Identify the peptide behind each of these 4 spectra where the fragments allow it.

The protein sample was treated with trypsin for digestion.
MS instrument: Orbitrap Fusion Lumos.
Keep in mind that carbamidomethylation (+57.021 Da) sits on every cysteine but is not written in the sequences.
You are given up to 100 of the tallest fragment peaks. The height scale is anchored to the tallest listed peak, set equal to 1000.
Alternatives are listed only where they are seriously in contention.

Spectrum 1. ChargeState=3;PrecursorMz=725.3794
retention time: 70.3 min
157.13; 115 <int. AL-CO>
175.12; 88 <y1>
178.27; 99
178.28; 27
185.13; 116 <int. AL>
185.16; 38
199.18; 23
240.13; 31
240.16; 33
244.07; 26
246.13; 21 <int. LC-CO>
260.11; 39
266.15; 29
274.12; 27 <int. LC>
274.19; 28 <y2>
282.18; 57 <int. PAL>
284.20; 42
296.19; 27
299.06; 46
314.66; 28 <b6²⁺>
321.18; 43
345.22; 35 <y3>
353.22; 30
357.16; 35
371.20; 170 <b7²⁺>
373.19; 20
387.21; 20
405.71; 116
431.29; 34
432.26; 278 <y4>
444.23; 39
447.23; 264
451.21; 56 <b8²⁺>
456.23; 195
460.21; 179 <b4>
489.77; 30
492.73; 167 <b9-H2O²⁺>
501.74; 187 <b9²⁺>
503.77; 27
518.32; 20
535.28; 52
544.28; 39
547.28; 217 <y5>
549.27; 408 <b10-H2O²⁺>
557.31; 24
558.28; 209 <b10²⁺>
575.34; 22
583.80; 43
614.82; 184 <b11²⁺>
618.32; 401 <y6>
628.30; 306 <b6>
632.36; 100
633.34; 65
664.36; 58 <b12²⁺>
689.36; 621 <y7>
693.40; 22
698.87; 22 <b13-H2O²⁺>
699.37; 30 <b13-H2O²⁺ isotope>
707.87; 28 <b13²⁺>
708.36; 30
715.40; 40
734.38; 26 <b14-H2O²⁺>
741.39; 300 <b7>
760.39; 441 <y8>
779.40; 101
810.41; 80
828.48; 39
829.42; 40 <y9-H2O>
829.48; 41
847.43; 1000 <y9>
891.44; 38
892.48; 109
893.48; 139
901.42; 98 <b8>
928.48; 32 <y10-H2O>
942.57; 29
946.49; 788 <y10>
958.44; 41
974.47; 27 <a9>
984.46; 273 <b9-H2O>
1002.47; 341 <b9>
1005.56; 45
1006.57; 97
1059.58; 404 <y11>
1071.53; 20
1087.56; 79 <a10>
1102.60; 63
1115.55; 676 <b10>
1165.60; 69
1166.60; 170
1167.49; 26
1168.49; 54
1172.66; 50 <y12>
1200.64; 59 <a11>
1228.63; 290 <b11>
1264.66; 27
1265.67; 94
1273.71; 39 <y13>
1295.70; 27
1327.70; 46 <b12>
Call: RTSDPALCTLIVSAAADSAVR - 0.99
Molecular formula: C90H156N28O32S
Residues the ladder does not order: R1-D4, P5-A6

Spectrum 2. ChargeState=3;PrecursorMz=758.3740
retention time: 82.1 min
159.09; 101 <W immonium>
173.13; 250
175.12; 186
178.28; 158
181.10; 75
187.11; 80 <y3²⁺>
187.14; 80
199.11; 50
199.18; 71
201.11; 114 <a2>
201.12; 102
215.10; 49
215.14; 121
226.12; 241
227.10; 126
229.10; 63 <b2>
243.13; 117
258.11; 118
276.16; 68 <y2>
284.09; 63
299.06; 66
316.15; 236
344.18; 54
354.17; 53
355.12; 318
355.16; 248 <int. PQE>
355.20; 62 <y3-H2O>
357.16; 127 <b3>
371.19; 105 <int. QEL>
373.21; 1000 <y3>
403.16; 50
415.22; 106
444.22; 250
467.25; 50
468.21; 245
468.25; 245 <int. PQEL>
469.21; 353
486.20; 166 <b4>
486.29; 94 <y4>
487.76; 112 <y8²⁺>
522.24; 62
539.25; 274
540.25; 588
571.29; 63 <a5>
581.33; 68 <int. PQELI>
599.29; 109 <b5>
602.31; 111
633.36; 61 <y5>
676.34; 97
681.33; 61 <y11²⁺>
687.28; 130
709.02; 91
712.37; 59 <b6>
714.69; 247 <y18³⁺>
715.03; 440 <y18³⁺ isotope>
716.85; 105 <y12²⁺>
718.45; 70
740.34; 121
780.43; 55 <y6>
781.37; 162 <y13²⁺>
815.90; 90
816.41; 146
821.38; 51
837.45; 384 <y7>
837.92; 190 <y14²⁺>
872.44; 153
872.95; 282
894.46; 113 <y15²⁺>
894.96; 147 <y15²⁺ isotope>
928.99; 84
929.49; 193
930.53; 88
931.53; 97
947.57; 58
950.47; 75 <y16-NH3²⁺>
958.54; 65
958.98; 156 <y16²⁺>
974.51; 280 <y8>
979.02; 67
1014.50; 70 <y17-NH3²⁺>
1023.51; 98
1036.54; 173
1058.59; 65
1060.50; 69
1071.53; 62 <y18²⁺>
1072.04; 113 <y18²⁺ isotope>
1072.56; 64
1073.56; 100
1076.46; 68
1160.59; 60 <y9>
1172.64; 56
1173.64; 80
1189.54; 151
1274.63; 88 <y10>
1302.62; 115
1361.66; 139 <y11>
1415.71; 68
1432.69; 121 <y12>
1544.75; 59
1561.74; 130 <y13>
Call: MPQELIEASNWHGFFLPEK - 0.99
Molecular formula: C106H153N25O29S
Residues the ladder does not order: E18-K19

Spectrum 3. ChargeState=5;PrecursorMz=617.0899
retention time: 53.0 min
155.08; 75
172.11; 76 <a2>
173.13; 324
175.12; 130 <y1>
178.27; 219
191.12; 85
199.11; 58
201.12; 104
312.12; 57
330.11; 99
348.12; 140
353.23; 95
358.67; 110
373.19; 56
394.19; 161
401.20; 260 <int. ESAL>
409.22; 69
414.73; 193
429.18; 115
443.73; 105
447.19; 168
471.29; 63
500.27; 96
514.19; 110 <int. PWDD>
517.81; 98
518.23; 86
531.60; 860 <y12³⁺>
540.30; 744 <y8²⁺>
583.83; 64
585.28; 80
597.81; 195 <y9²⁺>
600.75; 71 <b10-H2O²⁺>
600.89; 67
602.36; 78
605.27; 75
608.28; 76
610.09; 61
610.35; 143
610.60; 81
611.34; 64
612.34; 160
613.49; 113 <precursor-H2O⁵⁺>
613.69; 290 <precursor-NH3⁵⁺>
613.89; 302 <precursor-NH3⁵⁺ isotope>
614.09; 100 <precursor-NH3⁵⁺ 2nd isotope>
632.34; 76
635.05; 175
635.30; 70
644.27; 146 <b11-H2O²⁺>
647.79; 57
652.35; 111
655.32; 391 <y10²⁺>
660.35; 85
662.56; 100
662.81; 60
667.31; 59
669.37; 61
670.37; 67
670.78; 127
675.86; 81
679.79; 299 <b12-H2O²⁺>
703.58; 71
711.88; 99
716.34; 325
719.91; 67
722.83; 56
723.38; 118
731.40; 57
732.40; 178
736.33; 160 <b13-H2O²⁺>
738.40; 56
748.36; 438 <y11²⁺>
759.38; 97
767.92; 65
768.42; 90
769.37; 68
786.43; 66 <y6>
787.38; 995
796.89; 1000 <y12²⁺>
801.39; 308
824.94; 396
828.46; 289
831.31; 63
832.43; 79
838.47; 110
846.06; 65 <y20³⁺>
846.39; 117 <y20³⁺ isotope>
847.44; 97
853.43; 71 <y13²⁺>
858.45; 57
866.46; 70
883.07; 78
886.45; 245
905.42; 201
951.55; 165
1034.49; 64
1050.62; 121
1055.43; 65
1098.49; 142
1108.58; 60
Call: QAAFQM(ox)QMHESALPWDDHRPQVTWR - 0.50; QAAFQMQM(ox)HESALPWDDHRPQVTWR - 0.40
The peaks do not settle the modification site.

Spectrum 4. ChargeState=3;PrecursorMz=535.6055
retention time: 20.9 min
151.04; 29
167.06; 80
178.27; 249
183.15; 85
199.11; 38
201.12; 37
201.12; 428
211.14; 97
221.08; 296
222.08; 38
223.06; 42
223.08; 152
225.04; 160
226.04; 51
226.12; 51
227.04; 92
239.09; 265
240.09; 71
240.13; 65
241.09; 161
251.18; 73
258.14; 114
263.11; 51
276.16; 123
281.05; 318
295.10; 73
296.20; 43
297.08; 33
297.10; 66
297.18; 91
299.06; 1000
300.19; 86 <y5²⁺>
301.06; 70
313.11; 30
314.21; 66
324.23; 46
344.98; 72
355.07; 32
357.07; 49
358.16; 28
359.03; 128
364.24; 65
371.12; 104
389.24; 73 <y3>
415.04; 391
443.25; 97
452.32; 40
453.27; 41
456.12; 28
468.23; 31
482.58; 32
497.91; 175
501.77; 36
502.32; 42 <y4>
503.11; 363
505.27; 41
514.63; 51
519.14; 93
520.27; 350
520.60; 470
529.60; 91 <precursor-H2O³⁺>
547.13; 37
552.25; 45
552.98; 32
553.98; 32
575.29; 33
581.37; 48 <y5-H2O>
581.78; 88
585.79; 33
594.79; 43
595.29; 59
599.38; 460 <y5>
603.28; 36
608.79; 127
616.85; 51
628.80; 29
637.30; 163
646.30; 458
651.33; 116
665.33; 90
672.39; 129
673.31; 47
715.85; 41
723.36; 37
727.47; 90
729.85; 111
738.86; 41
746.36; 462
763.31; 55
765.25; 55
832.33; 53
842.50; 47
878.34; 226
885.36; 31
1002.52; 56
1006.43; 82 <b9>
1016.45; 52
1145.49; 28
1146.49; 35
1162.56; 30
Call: ACLTQM(ox)GDIPLEIK - 0.30